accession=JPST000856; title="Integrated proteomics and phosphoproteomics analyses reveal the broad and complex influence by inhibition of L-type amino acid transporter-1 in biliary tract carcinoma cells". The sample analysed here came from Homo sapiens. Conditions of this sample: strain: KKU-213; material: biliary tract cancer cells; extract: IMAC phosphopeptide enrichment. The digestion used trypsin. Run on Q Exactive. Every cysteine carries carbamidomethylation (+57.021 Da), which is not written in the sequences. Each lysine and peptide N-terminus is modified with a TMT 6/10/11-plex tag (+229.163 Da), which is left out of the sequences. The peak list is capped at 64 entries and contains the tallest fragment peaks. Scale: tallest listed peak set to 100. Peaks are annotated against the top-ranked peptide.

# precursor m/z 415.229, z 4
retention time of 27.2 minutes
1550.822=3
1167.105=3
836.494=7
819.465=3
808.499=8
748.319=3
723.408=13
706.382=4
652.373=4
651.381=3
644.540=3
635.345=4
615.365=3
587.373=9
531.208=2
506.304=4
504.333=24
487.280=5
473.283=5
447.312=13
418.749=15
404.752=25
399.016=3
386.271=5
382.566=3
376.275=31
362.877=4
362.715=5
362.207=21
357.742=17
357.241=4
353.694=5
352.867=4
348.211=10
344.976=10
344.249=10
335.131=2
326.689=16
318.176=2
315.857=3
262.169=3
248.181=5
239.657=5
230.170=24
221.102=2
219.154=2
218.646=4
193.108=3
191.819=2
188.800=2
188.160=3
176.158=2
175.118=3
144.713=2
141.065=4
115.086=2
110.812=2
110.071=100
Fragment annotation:
* 376.275 = y1 +K
* 447.312 = y2 +A
* 504.333 = y3 +G
* 386.271 = b1 +R
* 262.169 = b2++ +H
* 652.373 = b3 +E
* 326.689 = b3++
* 723.408 = b4 +A
* 362.207 = b4++
* 836.494 = b5 +I
* 418.749 = b5++
* 487.280 = b6++ +H
* 587.373 = y4-H3PO4
* 362.715 = y5-H3PO4++
* 506.304 = b2-NH3
* 635.345 = b3-NH3
* 318.176 = b3-NH3++
* 706.382 = b4-NH3
* 353.694 = b4-NH3++
* 819.465 = b5-NH3
* 808.499 = a5
* 110.071 = immonium H
* 230.170 = intact tag
Sequences that fit:
1) RHEAIHT[Phospho]GAK	99%
Mods: phosphorylation on T7; Bonds covered: 9 of 9; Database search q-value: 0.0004